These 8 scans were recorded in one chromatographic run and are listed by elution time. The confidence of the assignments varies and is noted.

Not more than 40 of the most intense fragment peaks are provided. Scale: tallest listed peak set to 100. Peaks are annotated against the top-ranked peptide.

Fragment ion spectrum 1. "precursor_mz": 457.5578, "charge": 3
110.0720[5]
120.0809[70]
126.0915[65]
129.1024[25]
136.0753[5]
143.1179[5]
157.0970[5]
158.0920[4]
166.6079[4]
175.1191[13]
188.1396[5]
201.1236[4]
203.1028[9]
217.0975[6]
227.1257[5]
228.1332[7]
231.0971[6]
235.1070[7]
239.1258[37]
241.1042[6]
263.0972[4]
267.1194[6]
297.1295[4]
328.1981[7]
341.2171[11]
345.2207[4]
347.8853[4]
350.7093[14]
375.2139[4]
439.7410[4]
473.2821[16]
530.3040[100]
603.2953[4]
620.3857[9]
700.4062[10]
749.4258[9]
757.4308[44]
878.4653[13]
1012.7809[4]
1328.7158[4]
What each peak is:
m/z 175.1191: y1+
m/z 345.2207: y2+
m/z 620.3857: y4+
m/z 749.4258: y5+
m/z 375.2139: y5++
m/z 878.4653: y6+
m/z 439.7410: y6++
m/z 263.0972: b2+
m/z 158.0920: y1-NH3+
m/z 328.1981: y2-NH3+
m/z 603.2953: y9-H2O++
m/z 235.1070: a2+
m/z 120.0809: imm. F
m/z 126.0915: imm. K(ac)-NH3
m/z 143.1179: imm. K(ac)
Peptide: FDTEEEFKK[+42.0106]R, 0.98
Chemical formula: C61H91N15O21

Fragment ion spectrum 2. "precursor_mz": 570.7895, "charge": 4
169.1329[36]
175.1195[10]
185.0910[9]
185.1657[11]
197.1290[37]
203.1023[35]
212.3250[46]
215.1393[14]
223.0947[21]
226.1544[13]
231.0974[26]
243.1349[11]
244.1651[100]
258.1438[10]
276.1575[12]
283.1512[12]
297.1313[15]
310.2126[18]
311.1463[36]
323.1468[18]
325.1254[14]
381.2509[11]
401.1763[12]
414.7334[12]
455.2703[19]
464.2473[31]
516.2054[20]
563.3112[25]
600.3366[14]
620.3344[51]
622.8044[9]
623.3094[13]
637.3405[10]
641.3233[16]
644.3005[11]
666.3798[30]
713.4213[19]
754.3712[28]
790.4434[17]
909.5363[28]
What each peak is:
m/z 175.1195: y1+
m/z 464.2473: y4+
m/z 563.3112: y5+
m/z 620.3344: y6+
m/z 790.4434: y7+
m/z 401.1763: b3+
m/z 516.2054: b4+
m/z 644.3005: b5+
m/z 622.8044: b10++
m/z 258.1438: internal-GVT
m/z 623.3094: b10++ 13C
Peptide: REDDKLVVEC[+57.0215]VM[+15.9949]K[+42.0106]GVTSTR, 0.99
Chemical formula: C93H162N28O34S2

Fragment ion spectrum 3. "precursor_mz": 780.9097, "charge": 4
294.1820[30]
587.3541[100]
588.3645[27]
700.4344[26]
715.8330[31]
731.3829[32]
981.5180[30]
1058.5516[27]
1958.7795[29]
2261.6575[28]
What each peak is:
m/z 294.1820: y2+
m/z 587.3541: y5+
m/z 700.4344: y6+
Peptide: QTM[+15.9949]QVDEHARPQTTLEQLQK[+42.0106]LPPVFK, 0.55 or [+42.0106]-QTM[+15.9949]QVDEHARPQTTLEQLQKLPPVFK, 0.05
Localization is not certain.

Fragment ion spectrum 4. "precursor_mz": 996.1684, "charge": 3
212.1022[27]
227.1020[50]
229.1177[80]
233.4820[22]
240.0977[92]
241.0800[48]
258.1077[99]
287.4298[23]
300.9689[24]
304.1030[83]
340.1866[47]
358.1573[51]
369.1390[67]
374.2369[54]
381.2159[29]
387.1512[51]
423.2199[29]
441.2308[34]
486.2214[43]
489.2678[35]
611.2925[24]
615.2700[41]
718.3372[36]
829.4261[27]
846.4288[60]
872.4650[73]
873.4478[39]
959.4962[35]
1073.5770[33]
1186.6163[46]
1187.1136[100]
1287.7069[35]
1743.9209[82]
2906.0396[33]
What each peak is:
m/z 374.2369: y3+
m/z 489.2678: y4+
m/z 718.3372: y6+
m/z 846.4288: y7+
m/z 1743.9209: y15+
m/z 872.4650: y15++
m/z 1073.5770: y19++
m/z 1186.6163: y21++
m/z 229.1177: b2+
m/z 358.1573: b3+
m/z 486.2214: b4+
m/z 615.2700: b5+
m/z 340.1866: internal-PEL
m/z 369.1390: internal-EEQ-H2O
m/z 387.1512: internal-EEQ
m/z 441.2308: internal-PELT
m/z 1187.1136: y21++ 13C
Peptide: VEEQEPELTSTPNFVVEVIKNDDGK[+42.0106]K, 0.90
Chemical formula: C130H208N32O48

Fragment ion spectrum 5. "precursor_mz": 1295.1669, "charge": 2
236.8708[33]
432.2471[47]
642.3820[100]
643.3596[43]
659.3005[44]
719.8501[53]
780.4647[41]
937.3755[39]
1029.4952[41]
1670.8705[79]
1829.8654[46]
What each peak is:
m/z 432.2471: y4+
m/z 642.3820: y6+
m/z 1670.8705: y15+
m/z 643.3596: b5+
Peptide: VLMEK[+42.0106]EFPGFLENQKDPLAVDK, 0.60

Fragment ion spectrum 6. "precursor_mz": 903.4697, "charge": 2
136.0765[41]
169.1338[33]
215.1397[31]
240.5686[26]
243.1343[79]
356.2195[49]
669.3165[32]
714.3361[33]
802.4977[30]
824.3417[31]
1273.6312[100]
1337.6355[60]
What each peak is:
m/z 824.3417: y7+
m/z 1337.6355: y11+
m/z 669.3165: y11++
m/z 243.1343: b2+
m/z 356.2195: b3+
m/z 1273.6312: y11-CH4SO+
m/z 215.1397: a2+
Peptide: EILIPVFK[+42.0106]NM[+15.9949]ADAMR, 0.45 or EILIPVFK[+42.0106]NMADAM[+15.9949]R, 0.40
Localization is not certain.

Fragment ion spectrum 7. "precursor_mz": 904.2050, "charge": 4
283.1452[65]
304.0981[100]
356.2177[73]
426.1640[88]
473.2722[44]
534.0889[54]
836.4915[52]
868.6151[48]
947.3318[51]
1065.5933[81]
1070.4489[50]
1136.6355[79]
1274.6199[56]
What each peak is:
m/z 836.4915: y7+
m/z 1065.5933: y9+
m/z 1136.6355: y10+
m/z 426.1640: b3+
m/z 283.1452: a2+
Peptide: YFDLGLPNRDQTDDQVTIDSALATQK[+42.0106]YSVAVK, 0.60

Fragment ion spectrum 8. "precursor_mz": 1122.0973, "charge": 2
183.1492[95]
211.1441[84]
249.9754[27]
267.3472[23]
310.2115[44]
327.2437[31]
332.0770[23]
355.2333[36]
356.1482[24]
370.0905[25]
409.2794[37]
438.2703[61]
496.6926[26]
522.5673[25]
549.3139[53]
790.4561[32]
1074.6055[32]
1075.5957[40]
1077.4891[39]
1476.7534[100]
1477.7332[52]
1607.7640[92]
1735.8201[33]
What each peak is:
m/z 549.3139: y4+
m/z 790.4561: y6+
m/z 1074.6055: y9+
m/z 1476.7534: y13+
m/z 1607.7640: y14+
m/z 1735.8201: y15+
m/z 409.2794: b4+
m/z 310.2115: internal-VPL
m/z 438.2703: internal-PLVQ
Peptide: VVPLVQMGETDANVAK[+42.0106]FLNR, 0.90
Chemical formula: C99H163N27O30S

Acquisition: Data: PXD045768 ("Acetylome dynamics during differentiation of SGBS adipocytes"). The sample derives from Homo sapiens. The sample: strain: SGBS; material: differentiating adipocytes (cells); treatment: adipogenic differentiation; extract: acetyl-lysine immunoaffinity enriched peptides. Cleavage enzyme: trypsin. Acquisition was done on Q Exactive HF.